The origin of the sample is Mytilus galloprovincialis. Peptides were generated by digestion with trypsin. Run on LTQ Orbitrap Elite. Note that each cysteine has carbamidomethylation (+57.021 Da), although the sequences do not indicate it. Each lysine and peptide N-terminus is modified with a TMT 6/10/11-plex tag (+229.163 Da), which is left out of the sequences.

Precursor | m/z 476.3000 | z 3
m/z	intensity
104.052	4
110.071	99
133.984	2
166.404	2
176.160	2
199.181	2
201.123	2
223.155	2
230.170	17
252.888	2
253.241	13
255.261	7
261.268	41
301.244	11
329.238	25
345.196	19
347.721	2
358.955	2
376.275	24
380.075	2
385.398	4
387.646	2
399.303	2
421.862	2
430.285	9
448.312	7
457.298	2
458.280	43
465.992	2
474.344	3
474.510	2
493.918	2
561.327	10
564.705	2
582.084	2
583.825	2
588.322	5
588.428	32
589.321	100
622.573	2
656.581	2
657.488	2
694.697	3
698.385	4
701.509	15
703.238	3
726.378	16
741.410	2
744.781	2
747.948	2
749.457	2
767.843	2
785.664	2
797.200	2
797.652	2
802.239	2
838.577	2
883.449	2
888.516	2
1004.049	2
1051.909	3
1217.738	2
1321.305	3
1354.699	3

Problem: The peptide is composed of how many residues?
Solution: Length: 8 residues.

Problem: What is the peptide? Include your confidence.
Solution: DIMHLLVK (confidence 99%)

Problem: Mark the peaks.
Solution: 376.28 is y1, 588.43 is y3, 701.51 is y4, 838.58 is y5, 345.20 is b1, 458.28 is b2, 589.32 is b3, 726.38 is b4, 430.29 is a2, 561.33 is a3, 698.39 is a4, 104.05 is imm(M), 110.07 is imm(H), 230.17 is cleaved tag

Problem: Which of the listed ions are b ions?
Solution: b1, b2, b3 and b4.

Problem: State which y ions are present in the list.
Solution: y1, y3, y4 and y5.